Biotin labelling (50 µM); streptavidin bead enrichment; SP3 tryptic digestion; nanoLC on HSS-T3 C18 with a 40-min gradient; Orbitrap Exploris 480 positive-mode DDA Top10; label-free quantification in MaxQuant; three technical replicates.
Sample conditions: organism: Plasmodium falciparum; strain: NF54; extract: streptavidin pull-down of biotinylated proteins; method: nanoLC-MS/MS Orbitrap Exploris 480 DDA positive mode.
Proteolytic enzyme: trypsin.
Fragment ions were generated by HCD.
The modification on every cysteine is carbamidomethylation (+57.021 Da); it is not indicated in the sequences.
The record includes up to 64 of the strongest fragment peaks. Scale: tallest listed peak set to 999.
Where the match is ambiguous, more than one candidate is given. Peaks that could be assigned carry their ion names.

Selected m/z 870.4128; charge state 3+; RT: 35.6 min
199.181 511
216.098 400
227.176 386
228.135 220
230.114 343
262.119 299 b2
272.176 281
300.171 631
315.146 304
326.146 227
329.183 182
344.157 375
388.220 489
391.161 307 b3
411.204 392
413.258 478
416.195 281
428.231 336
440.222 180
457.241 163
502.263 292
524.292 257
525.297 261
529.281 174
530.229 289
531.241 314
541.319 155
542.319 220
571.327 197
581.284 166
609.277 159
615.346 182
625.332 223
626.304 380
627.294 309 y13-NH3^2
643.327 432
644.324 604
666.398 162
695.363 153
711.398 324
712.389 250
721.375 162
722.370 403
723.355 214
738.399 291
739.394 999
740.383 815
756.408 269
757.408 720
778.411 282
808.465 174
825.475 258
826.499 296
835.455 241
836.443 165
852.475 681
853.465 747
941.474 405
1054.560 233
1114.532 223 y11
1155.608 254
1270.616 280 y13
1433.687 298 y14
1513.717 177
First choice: FNEIEEDVSIYGVFDGHGGPNVSK
ID confidence: toss-up
Alternative assignments: -
Observed mass: 2608.217 Da
Likely interfering peptide: LLDNETLYYLNPSGK/2 at m/z 870.45, with b2 = 227.176, y4 = 388.220, y5 = 502.263, y6 = 615.346, y7 = 778.411, y8 = 941.474, y9 = 1054.560, y10 = 1155.608, y13 = 1513.717